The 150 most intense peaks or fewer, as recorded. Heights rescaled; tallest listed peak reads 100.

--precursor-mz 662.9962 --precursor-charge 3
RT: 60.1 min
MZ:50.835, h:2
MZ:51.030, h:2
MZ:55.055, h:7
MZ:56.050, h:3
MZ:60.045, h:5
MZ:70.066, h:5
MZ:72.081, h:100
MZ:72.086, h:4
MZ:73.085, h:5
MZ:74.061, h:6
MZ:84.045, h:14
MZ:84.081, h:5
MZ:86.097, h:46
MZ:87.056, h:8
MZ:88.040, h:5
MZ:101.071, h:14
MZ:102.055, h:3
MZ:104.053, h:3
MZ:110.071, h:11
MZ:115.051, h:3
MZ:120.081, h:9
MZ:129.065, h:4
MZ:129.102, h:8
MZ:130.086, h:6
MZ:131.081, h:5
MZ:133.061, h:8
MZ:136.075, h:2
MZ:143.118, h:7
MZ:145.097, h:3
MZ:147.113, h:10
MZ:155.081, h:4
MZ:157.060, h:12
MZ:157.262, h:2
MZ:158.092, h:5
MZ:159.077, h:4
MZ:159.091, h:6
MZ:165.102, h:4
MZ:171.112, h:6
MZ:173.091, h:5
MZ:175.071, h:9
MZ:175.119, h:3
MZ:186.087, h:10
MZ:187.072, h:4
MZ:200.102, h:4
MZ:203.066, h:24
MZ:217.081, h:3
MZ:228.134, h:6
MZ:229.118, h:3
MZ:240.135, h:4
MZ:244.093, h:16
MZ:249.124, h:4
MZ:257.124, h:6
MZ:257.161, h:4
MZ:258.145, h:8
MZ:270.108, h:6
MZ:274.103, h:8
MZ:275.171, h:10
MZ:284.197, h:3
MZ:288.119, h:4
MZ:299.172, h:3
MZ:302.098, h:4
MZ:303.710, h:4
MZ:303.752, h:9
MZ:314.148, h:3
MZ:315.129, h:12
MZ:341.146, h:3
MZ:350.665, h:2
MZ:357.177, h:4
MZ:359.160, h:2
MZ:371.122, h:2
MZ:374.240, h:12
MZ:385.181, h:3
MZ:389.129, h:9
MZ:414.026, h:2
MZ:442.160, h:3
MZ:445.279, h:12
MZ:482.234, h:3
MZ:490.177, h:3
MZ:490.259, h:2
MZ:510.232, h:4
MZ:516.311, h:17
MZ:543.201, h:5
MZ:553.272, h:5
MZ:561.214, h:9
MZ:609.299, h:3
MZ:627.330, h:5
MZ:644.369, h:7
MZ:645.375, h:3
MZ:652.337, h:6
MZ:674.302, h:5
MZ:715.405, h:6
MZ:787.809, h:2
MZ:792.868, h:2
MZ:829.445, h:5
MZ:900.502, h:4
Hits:
* SDADTAIDQAVANAQAAVQK	99%
Mods: none; Chemical formula: C81H135N25O33; Theoretical neutral mass: 1985.9654 Da; Precursor error: +0.7 ppm; Explained intensity: 75%; Source protein: Exopolysaccharide export protein/domain GumC/Wzc1 (GumC) (R53137_KAKDMLNK_00104, A0ABN9YNG7); Position in protein: 1366-1385; Taxon: Fructobacillus tropaeoli; Order taken from the database: S1-D2, D8-V11
Peak labels: 147.11 y1, 74.06 y1 2+, 275.17 y2, 374.24 y3, 445.28 y4, 516.31 y5, 644.37 y6, 715.41 y7, 829.45 y8, 900.50 y9, 203.07 b2, 274.10 b3, 389.13 b4, 490.18 b5, 561.21 b6, 674.30 b7, 129.10 y1-H2O, 130.09 y1-NH3, 257.16 y2-H2O, 258.15 y2-NH3, 371.12 b4-H2O, 543.20 b6-H2O, 60.05 a1, 175.07 a2, 143.12 int. AV-CO, 145.10 int. TA-CO, 155.08 int. TA-H2O, 158.09 int. AN-CO, 159.08 int. DA-CO, 171.11 int. AV, 173.09 int. TA, 186.09 int. AN, 187.07 int. DA, 200.10 int. QA, 217.08 int. DT, 228.13 int. VQ, 229.12 int. ID, 244.09 int. DQ, 257.12 int. ANA, 270.11 int. ADT-H2O, 288.12 int. ADT, 299.17 int. QAV, 302.10 int. DAD, 314.15 int. NAQ, 315.13 int. DQA, 357.18 int. IDQ, 385.18 int. ANAQ, 72.08 immonium V, 84.05 immonium Q-NH3, 84.08 immonium K-NH3, 86.10 immonium L/I, 87.06 immonium N, 88.04 immonium D, 101.07 immonium Q, 73.09 immonium V isotope, 645.38 y6 isotope

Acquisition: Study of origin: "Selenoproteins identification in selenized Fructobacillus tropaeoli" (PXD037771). The material is from Fructobacillus tropaeoli. Experimental condition: strain: CRL 2034; material: cell-free extract; medium: MRSf; time: 24 h growth; extract: size-exclusion chromatography selenium peak fraction, trypsin digest. Digest: trypsin. Fragmentation was carried out by HCD, with Q Exactive HF as the instrument.